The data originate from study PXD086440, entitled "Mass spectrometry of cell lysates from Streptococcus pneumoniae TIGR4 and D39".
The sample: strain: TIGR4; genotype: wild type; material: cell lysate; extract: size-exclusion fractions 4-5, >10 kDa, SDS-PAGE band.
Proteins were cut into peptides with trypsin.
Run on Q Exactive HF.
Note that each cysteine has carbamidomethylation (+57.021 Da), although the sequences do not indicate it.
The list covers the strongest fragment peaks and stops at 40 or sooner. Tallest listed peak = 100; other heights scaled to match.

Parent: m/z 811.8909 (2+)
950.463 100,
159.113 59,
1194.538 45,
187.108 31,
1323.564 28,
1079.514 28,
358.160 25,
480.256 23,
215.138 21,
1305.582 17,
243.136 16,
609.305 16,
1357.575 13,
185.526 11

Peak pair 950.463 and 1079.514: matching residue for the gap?
The observed gap, 129.051, agrees with the residue mass of glutamate (E), 129.043.

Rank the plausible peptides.
SVIEDEPLMEFGTR (near certain, 99%)

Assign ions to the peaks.
a2+ 159.11
b2+ 187.11
internal IED 358.16
y4+ 480.26
y5+ 609.31
y8+ 950.46
y9+ 1079.51
y10+ 1194.54
y11-H2O+ 1305.58
y11+ 1323.56

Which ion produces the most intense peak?
m/z 950.463: y8+, the last 8 residues (PLMEFGTR), charge 1+.

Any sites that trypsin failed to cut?
No missed cleavages.

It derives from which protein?
Nicotinate phosphoribosyltransferase (pncB, A0A0H2ZM51, Streptococcus pneumoniae), residues 146 to 159.